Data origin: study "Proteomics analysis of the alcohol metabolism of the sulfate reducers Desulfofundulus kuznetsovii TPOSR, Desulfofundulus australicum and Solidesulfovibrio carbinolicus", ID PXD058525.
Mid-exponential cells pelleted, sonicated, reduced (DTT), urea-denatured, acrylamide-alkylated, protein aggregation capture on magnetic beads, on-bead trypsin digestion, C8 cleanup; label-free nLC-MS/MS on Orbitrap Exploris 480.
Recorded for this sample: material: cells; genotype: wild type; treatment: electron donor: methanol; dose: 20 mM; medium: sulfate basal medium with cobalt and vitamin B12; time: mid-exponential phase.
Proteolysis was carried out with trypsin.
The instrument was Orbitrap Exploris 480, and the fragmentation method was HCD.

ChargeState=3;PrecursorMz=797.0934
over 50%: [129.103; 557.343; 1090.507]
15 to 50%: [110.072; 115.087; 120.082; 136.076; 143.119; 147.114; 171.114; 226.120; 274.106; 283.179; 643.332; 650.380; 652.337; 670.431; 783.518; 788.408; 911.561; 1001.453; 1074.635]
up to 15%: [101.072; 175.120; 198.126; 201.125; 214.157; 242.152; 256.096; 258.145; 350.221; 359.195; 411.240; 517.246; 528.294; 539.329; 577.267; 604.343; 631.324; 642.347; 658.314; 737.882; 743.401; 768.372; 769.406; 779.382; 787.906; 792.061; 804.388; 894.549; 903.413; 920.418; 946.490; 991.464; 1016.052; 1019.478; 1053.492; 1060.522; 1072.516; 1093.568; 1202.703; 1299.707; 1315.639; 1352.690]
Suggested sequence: LGVDEKDDFAPQYQIIPGKQK
Probability correct: 0.99
Other possibilities: none in contention
Modified residues: none
Chemical formula: C108H169N27O34
Error: +10.8 ppm
Intensity explained: 65%
Cleavages seen: 12 of 20
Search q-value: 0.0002
Observed mass: 2388.258 Da
Matched peaks:
* 147.114 = y1
* 557.343 = y5
* 670.431 = y6
* 783.518 = y7
* 911.561 = y8
* 1074.635 = y9
* 1202.703 = y10
* 650.380 = y11++
* 1060.522 = y18++
* 171.114 = b2
* 642.347 = b6
* 1019.478 = b9
* 1090.507 = b10
* 1315.639 = b12
* 658.314 = b12++
* 129.103 = y1-H2O
* 258.145 = y2-NH3
* 894.549 = y8-NH3
* 1001.453 = b9-H2O
* 1072.516 = b10-H2O
* 143.119 = a2
* 198.126 = internal PQ-CO
* 214.157 = internal QI-CO
* 226.120 = internal PQ
* 242.152 = internal QI
* 283.179 = internal PGK
* 411.240 = internal PGKQ
* 517.246 = internal PQYQ
* 101.072 = imm Q
* 120.082 = imm F
* 136.076 = imm Y